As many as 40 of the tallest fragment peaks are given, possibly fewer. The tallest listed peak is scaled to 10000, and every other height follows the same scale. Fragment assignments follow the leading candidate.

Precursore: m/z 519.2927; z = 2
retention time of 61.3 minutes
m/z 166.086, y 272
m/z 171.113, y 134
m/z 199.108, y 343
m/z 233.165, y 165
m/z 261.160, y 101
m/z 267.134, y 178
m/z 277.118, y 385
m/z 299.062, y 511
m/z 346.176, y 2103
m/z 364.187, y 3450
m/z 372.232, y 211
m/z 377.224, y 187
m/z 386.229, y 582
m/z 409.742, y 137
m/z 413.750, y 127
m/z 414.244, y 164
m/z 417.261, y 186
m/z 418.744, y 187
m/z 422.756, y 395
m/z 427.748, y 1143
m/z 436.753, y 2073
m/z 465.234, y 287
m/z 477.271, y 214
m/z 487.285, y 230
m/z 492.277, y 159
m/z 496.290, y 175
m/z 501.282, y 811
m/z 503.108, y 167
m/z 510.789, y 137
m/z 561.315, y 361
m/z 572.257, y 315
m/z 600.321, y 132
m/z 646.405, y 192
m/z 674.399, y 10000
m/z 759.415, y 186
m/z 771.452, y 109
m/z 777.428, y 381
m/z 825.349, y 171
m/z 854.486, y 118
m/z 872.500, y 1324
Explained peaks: y1 (166.09), y2 (267.13), y3 (364.19), y4 (477.27), y7 (777.43), b2 (261.16), b3 (417.26), b5 (561.32), b6 (674.40), b7 (771.45), b7++ (386.23), b8 (872.50), b8++ (436.75), y3-H2O (346.18), y7-H2O (759.42), b7-H2O++ (377.22), b8-H2O (854.49), b8-H2O++ (427.75), a2 (233.17), a6 (646.41), int. PT-CO (171.11), int. PT (199.11), int. LRGS (414.24)
Potential peptides: {"FLRGSLPTF": "high, 99%"}
Modifications: none
Chemical formula: C50H76N12O12
Calculated mass: 1036.5706 Da
Explained intensity: 84%
Bond coverage: 6 of 8
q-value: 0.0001
Organism: Homo sapiens
Neutral mass: 1036.571 Da
Residues whose order the peaks leave open: F1-L2, G4-S5

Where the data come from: The sample is from Homo sapiens. The sample: material: CD34-enriched hematopoietic progenitor cells from mobilized blood; clinical group: benign (no hematological malignancy); extract: HLA class I peptides (W6/32 immunoaffinity); method: nano-LC-MS/MS, Orbitrap Fusion Lumos, CID, positive. The peptides were analyzed without enzymatic digestion. Ion dissociation was performed by CID.